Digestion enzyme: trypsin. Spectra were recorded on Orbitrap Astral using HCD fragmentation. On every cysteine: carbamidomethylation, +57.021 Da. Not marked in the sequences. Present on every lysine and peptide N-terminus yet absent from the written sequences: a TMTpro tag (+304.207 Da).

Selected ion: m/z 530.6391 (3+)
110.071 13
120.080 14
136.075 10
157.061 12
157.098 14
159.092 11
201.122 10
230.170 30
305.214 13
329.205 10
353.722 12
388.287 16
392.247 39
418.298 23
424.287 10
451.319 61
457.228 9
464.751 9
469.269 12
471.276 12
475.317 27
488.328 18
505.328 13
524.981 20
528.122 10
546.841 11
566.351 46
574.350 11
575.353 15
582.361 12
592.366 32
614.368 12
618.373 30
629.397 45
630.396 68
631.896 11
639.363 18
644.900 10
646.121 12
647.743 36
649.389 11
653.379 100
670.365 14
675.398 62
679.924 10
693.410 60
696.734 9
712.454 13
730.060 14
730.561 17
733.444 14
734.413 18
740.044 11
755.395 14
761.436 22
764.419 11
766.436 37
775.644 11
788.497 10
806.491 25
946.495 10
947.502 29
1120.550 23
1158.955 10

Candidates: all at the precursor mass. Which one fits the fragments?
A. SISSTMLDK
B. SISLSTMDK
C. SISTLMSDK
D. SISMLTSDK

Answer C: SISTLMSDK. How many b and y ions does each candidate match? 5 for A, 5 for B, 8 for C and 6 for D.

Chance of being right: 99%
Fragment ions:
305.214  tag ion
392.247  b1+
451.319  y1+
505.328  b2+
566.351  y2+
574.350  b3-H2O+
592.366  b3+
653.379  y3+
675.398  b4-H2O+
693.410  b4+
788.497  b5-H2O+
806.491  b5+